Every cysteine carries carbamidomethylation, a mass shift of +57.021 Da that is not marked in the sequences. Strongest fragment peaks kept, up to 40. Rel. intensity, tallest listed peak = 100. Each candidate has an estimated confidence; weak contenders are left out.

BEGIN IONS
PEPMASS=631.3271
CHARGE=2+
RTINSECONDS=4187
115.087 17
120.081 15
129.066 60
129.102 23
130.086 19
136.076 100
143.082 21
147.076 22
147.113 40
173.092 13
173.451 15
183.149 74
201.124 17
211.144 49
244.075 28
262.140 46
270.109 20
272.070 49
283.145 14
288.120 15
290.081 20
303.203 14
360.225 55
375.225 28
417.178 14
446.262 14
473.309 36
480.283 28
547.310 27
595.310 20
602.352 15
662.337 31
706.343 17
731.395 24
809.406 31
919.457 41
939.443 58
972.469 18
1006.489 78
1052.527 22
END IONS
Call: AAISGMEEIGGVK 99%
Mods: none
Share of listed intensity explained: 31%
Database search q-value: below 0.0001
Species: Fusobacterium nucleatum
Precursor neutral mass: 1260.640 Da
Order not shown by the fragments: G5-M6, G11-V12
Assigned peaks:
115.087: a(2)
129.102: y(1)-H2O
130.086: y(1)-NH3
143.082: b(2)
147.113: y(1)
303.203: y(3)
360.225: y(4)
473.309: y(5)
602.352: y(6)
731.395: y(7)
919.457: y(9)
1006.489: y(10)
Probable second peptide in the scan: ECYFDTAIDK (2+), giving y(2) 262.140, b(2) 290.081, y(3) 375.225, y(4) 446.262, y(5) 547.310, y(6) 662.337, y(7) 809.406, y(8) 972.469

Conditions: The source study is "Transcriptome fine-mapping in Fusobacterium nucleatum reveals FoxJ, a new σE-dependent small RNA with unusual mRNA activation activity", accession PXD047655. The sample analysed here came from Fusobacterium nucleatum subsp. nucleatum ATCC 23726. Conditions of this sample: strain: ATCC 23726; material: cells; genome: NZ_CP028109.1. Digest: trypsin. For these measurements the instrument was Orbitrap Fusion and fragmentation was done by HCD.